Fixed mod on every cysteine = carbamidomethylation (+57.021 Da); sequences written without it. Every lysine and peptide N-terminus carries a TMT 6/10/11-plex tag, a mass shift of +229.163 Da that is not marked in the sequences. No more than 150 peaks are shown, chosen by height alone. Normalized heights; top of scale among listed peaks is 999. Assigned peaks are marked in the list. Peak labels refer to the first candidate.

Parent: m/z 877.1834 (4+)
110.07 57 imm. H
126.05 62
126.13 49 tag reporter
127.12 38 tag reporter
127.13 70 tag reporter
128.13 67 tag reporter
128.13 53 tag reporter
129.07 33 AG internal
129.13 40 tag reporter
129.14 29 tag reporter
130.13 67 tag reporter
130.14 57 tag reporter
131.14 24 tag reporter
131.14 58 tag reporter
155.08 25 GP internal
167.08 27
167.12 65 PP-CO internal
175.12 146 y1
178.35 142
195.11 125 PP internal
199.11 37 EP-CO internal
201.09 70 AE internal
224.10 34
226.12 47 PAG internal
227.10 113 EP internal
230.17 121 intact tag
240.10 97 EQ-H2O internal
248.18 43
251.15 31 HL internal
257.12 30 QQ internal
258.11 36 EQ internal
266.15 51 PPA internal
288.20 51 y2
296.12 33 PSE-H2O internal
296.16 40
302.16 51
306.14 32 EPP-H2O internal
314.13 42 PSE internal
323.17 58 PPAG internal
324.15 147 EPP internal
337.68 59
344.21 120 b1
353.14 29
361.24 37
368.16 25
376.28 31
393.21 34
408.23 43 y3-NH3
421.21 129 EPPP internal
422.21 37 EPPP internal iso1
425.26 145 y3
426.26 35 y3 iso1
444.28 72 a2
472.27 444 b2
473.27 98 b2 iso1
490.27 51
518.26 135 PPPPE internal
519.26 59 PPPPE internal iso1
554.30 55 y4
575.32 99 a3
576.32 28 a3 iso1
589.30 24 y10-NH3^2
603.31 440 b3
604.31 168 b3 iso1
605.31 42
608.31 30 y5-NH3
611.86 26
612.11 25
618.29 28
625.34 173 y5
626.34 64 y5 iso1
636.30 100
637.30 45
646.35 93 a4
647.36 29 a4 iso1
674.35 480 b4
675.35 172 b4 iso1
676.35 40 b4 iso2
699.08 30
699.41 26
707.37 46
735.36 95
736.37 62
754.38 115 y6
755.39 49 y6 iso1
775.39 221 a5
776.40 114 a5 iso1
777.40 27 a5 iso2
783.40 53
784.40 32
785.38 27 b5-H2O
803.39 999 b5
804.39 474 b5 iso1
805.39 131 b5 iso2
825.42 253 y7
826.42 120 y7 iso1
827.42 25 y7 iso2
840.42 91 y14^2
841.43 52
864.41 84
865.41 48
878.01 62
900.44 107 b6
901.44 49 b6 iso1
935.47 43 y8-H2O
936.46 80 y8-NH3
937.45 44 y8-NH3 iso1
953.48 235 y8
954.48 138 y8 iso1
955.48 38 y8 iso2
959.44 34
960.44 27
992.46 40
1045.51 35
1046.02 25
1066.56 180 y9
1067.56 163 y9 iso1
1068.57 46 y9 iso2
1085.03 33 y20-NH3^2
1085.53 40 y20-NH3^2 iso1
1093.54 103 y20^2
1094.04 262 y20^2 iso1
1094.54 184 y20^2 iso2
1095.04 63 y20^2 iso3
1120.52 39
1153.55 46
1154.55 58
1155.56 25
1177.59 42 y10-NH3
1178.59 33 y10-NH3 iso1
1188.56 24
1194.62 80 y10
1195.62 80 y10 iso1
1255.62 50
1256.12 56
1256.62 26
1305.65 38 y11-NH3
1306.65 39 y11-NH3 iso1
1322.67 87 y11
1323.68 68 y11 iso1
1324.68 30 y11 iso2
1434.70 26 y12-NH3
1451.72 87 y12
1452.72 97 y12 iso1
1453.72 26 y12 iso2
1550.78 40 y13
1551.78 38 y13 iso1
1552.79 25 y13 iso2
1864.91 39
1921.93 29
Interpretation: NQMAEPPPPEPPAGPSEVEQQLQAEAEHLR
Match confidence: 0.99
Next best: nothing close
Modifications: only the fixed ones | Precursor mass error: -2.9 ppm | Intensity explained: 83% | Backbone bonds with an ion: 21 of 29 | Protein: Golgin subfamily A member 2 (GOLGA2, Q08379) | Protein positions: 444-473 | Taxon: Homo sapiens

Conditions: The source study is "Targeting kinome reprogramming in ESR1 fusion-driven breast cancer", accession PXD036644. Species in the dataset: Homo sapiens and Mus musculus. Conditions of this sample: material: patient-derived xenograft tumor; clinical group: ER-positive breast cancer; fraction: 05. Peptides were generated by digestion with trypsin. Instrument used: LTQ Orbitrap. Fragmentation used: HCD.